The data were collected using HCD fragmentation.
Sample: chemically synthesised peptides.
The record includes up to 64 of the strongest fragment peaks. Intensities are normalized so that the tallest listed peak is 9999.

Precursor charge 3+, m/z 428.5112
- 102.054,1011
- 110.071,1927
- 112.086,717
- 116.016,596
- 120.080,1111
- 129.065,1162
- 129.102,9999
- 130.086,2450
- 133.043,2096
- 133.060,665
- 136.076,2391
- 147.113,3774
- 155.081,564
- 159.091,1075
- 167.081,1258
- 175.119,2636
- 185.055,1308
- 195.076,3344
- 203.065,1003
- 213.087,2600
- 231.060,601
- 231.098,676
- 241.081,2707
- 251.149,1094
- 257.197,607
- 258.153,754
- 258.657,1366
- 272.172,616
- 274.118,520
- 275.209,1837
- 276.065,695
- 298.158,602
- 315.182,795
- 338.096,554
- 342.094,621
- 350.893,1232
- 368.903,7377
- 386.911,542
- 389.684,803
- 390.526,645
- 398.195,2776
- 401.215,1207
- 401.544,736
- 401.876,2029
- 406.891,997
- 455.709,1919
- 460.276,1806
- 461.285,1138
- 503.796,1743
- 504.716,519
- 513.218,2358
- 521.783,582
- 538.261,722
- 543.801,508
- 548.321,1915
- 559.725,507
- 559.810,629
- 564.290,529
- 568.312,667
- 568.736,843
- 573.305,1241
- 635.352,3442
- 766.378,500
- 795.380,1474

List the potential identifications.
EEDDC[Carbamidomethyl]SSWKK, 99%

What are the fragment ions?
102.054 a1
129.102 y1-H2O
130.086 y1-NH3
133.043 C(cam) immonium
147.113 y1
159.091 W immonium
231.098 a2
241.081 b2-H2O
257.197 y2-H2O
275.209 y2
389.684 y6-NH3^2
398.195 y6^2
455.709 y7^2
461.285 y3
504.716 y8-NH3^2
513.218 y8^2
548.321 y4
568.736 y9-H2O^2
635.352 y5
795.380 y6

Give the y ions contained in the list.
y1, y2, y3, y4, y5, y6, y7 and y8.